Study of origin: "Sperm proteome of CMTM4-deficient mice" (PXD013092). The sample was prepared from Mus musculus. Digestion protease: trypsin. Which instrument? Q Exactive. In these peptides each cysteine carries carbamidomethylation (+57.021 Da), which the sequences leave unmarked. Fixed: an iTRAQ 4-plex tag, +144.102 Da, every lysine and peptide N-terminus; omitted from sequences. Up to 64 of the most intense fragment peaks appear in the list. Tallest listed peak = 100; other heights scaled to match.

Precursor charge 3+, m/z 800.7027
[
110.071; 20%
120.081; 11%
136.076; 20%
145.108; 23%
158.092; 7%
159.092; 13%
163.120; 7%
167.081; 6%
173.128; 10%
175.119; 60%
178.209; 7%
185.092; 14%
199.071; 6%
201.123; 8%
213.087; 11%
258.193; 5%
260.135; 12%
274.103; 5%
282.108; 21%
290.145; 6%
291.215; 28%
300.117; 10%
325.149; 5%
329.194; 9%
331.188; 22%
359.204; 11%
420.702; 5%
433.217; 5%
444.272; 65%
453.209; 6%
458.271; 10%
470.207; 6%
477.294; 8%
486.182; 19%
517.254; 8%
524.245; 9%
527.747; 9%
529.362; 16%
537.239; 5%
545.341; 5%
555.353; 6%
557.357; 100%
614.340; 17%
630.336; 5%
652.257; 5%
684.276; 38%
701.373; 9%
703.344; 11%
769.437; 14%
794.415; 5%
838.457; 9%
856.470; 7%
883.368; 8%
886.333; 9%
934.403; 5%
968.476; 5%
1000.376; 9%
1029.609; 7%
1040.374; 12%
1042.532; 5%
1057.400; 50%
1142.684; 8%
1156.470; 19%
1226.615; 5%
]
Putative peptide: WLIPDSADTTVGNSDCAYDR
Est. probability: 0.99
Elemental formula: C99[13C]3H154N27[15N]O37S
Mass error: +1.7 ppm
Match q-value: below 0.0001
Source protein: Deoxyribonuclease-1-like 2 (Dnase1l2, Q9D1G0)
Residues: 210-229
Taxon: Mus musculus
Measured neutral mass: 2399.086 Da
Annotated peaks: immonium Y = 136.076, intact tag = 145.108, y1-NH3 = 158.092, immonium W = 159.092, internal TV-CO = 173.128, y1 = 175.119, internal PD-CO = 185.092, internal TV = 201.123, internal PD = 213.087, internal DSA = 274.103, internal PDS-H2O = 282.108, y2 = 290.145, internal PDS = 300.117, b1 = 331.188, b2 = 444.272, y3 = 453.209, internal PDSAD = 486.182, y4 = 524.245, a3 = 529.362, b3 = 557.357, y5 = 684.276, b5 = 769.437, b6-H2O = 838.457, b6 = 856.470, y7 = 886.333, y8 = 1000.376, y9-NH3 = 1040.374, b8 = 1042.532, y9 = 1057.400, y10 = 1156.470, b10-H2O = 1226.615